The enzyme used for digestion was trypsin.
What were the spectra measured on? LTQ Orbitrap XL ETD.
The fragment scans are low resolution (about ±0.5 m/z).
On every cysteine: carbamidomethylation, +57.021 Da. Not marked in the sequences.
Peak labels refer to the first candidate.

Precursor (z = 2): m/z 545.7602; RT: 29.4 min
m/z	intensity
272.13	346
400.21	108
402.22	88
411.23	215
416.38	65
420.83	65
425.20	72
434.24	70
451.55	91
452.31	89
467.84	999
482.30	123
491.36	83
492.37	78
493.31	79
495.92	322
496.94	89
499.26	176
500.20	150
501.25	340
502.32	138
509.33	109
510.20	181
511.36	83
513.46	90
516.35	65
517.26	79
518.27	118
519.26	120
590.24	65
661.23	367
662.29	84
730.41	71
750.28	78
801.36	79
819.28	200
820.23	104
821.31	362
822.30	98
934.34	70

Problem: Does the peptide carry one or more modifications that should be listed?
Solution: No, nothing to report.

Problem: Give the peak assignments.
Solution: {"y2 +PR": 272.13, "y3 +Q": 400.21, "y4 +T": 501.25, "y5 +C": 661.23, "y6 +C": 821.31, "y6++": 411.23, "y7 +I": 934.34, "y7++": 467.84, "y8++ +V": 517.26, "b5": 590.24, "b7 +TQ": 819.28, "b7-H2O": 801.36, "a4 or y6-H2O++": 402.22, "y4 M+1": 502.32, "y5 M+1": 662.29, "b7 M+1": 820.23, "y6 M+1": 822.30}

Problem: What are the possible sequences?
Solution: GVICCTQPR - high, 99%

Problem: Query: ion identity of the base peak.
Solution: The peak at m/z 467.84 is y7++: the last 7 residues (ICCTQPR), charge 2+.